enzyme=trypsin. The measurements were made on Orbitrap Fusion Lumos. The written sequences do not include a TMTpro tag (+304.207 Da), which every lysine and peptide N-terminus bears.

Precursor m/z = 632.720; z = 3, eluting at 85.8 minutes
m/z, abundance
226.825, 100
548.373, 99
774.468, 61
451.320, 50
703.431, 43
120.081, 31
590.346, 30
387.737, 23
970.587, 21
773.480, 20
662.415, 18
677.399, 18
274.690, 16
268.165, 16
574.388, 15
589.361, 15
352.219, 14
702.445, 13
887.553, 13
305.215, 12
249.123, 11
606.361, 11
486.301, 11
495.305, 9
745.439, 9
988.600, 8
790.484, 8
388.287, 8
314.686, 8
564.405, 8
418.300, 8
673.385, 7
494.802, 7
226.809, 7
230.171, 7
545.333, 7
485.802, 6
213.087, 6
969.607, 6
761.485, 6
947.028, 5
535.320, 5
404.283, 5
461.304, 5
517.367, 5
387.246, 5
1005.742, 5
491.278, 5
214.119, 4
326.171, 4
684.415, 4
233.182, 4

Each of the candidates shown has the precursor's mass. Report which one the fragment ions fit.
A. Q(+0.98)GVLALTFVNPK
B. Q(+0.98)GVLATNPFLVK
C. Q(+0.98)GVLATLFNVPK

(A)
Ion matches (b and y): 11 for A, 5 for B and 9 for C.

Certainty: high, 98%
Ion assignments:
- y(1), 451.320
- y(2), 548.373
- y(2)++, 274.690
- y(3), 662.415
- y(4), 761.485
- b(2), 491.278
- b(3), 590.346
- b(4), 703.431
- b(5), 774.468
- b(6), 887.553
- b(7), 988.600
- b(7)-H2O, 970.587
- internal VN, 214.119
- internal TF, 249.123
- immonium F, 120.081
- intact tag, 305.215